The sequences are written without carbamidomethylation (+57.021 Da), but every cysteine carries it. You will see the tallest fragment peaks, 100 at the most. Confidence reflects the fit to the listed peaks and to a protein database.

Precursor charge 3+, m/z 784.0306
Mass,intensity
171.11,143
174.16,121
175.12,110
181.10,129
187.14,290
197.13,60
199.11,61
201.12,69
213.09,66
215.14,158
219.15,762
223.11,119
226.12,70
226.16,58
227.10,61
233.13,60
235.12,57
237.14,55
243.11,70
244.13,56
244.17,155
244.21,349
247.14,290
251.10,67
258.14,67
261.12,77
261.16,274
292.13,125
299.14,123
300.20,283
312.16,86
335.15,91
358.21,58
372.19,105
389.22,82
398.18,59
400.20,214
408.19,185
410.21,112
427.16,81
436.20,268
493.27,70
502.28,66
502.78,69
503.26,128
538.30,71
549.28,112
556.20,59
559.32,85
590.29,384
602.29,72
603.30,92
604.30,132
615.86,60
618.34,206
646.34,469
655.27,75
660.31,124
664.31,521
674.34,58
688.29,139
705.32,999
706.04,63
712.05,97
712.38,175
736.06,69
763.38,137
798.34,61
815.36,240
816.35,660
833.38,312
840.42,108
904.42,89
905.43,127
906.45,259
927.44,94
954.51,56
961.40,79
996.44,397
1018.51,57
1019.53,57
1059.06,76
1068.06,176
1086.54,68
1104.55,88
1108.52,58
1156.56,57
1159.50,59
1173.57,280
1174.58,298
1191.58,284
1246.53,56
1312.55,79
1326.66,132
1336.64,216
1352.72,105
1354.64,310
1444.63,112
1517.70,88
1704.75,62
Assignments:
* 705.32 = y6
* 219.15 = a2
* 816.35 = y7-NH3
* 646.34 = b5
* 996.44 = y8
* 590.29 = y5
* 833.38 = y7
* 1354.64 = b11
* 1174.58 = b10-H2O iso1
* 247.14 = b2
* 1191.58 = b10
* 1173.57 = b10-H2O
* 261.16 = y2
* 906.45 = b7
* 815.36 = y7-H2O
* 1336.64 = b11-H2O
* 400.20 = int YVH
* 618.34 = a5
* 408.19 = y7-H2O(2+)
* 171.11 = int PT-CO
* 688.29 = y6-NH3
* 1326.66 = a11
* 181.10 = int PT-H2O
* 503.26 = y4
* 292.13 = int YQ
* 223.11 = int SY-CO
* 1444.63 = y12
* 410.21 = b3
* 372.19 = y3-NH3
* 1104.55 = b9
* 1517.70 = b12
* 389.22 = y3
* 261.12 = int PY
* 243.11 = int NQ
* 1086.54 = b9-H2O
* 251.10 = int SY
* 1704.75 = y14
* 199.11 = int PT
* 233.13 = int PY-CO
* 398.18 = int HPY
* 1159.50 = y9
* 235.12 = int HP
* 244.13 = y2-NH3
* 1246.53 = y10
* 237.14 = int VH
Peptide candidates:
#1 FVYVHPYPTSYYQN[+0.9840]SNQNK | 0.98
Mods: deamidation on N14
Elemental formula: C109H148N26O33
Calculated mass: 2349.0702 Da
Precursor mass error: -0.1 ppm
Taxon: Entamoeba histolytica
Observed mass: 2349.070 Da
Residues whose order the peaks leave open: F1-V2, V4-H5, P6-Y7, P8-T9, N18-K19

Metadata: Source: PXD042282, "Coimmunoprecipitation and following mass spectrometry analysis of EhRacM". Organism(s): Entamoeba histolytica HM-1:IMSS. The sample: strain: HM-1:IMSS; material: trophozoites; genotype: HA-EhRacM overexpression; treatment: DSP crosslinking; medium: BIS medium; extract: anti-HA co-immunoprecipitation eluate. Digestion: trypsin. Tandem mass spectra were obtained on Orbitrap Fusion Lumos.